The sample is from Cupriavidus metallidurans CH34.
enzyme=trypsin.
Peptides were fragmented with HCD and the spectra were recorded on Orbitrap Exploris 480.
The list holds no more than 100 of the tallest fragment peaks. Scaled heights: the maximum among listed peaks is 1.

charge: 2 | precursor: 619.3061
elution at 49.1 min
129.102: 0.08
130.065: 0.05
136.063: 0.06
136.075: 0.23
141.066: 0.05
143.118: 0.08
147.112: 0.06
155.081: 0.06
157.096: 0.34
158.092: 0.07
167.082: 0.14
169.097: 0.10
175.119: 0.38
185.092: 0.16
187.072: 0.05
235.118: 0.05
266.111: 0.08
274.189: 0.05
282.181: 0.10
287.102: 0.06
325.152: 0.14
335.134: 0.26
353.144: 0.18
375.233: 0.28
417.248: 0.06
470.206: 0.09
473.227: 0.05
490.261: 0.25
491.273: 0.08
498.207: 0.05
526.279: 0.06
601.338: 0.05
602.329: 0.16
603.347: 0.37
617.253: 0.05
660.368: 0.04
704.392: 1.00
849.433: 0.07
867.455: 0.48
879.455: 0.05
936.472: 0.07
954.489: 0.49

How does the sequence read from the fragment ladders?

In neutral form, the 2+ precursor at m/z 619.3061 has a mass of 1236.598 Da.

Stepping through the y ions from the C-terminus, beginning from water plus a proton (19.018):
y1 175.119: +156.101 = R
y2 274.189: +99.070 = V
y3 375.233: +101.044 = T
y4 490.261: +115.028 = D
y5 603.347: +113.086 = L/I
y6 704.392: +101.045 = T
y7 867.455: +163.063 = Y
y8 954.489: +87.034 = S
How far from the last y ion to MH+? 283.12 = possibly P + W (order not shown)

So far the sequence reads <283.12>SYTLDTVR, with masses in place of the unread parts. Leu and Ile weigh the same, so both are written L.

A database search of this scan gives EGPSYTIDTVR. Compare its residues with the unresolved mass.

EGP weighs 283.117, for the gap of 283.12.
Whole peptide: calculated 1236.599 Da, measured 1236.598.

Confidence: very high
Peak identities: 704.392 = y6, 954.489 = y8, 867.455 = y7, 175.119 = y1, 603.347 = y5, 157.096 = int PS-CO, 375.233 = y3, 490.261 = y4, 136.075 = Imm-Y, 353.144 = b4-H2O, 185.092 = int PS, 167.082 = int PS-H2O, 266.111 = b3-H2O, 936.472 = y8-H2O, 158.092 = y1-NH3, 849.433 = y7-H2O, 155.081 = int GP, 526.279 = y9^2+, 187.072 = b2, 617.253 = b6-H2O, 274.189 = y2